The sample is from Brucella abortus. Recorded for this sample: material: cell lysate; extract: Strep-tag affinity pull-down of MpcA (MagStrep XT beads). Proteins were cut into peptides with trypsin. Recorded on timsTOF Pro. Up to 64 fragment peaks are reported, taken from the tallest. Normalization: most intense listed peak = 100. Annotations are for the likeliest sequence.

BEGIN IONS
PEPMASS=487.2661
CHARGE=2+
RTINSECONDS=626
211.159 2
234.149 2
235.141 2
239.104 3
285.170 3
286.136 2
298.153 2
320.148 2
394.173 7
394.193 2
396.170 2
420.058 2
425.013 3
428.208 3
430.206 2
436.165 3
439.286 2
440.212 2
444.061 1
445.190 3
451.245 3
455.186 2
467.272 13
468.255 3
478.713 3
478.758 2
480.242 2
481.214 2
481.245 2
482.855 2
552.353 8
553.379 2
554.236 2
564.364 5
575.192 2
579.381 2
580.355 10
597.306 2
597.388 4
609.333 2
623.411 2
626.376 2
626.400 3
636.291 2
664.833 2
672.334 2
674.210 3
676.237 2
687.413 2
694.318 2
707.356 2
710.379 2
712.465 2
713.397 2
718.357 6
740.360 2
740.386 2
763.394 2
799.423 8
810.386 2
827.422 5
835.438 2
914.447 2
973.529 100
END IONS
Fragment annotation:
234.15  y2
394.17  y3
718.36  y7
467.27  b5
580.36  b6
740.39  b7
827.42  b8
799.42  y8-H2O
810.39  b8-NH3
478.76  p-NH3 2+
973.53  p
Leading candidate: RVPGGIC(cam)SK 99%
Monoisotopic mass: 972.5175 Da
Precursor error: +0.2 ppm
Share of listed intensity explained: 56%
Bonds covered: 5 of 8
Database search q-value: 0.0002
Source protein: NagA, N-acetylglucosamine-6-phosphate deacetylase (nagA, Q579D0)
Species: Brucella abortus
Stretches of unproven order: R1-V2, P3-G5